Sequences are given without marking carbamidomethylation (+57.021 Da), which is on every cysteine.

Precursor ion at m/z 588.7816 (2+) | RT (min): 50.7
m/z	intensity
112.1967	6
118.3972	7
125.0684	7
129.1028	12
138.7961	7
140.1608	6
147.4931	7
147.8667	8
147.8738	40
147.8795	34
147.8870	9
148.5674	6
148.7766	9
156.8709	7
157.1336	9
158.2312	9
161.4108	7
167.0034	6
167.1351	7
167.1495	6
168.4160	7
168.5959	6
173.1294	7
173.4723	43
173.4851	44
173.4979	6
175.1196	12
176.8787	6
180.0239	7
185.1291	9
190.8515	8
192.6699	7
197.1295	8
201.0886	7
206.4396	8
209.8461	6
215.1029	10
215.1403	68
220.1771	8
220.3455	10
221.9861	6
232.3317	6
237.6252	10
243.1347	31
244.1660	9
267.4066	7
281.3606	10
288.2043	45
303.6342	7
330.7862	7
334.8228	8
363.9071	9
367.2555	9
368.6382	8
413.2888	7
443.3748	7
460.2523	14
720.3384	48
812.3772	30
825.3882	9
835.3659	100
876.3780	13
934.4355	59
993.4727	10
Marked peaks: 175.1196 is y1 | 215.1403 is a2 | 243.1347 is b2 | 288.2043 is y2 | 460.2523 is y4 | 720.3384 is y6 | 835.3659 is y7 | 934.4355 is y8
Putative peptide: ELVDMEGDLR
Estimated probability: 0.99
Intensity explained: 39% | Bond coverage: 6 of 9 | From protein: Carbamoyl phosphate synthase large chain (carB, Q72FQ1) | Precursor neutral mass: 1175.549 Da | Order taken from the database: E1-L2, M5-E6, G7-D8

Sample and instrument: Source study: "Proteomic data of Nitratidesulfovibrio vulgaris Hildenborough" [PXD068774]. Source organism: Nitratidesulfovibrio vulgaris str. Hildenborough. Sample conditions: strain: Hildenborough DSM 644; material: whole cell pellet; treatment: no sulfamethoxazole; dose: 0 µM; medium: hydrogen, acetate, sulfate; time: day 31, late stationary phase; extract: tryptic digest of crude extract. Proteolytic enzyme: trypsin. Instrument: Orbitrap Fusion, HCD.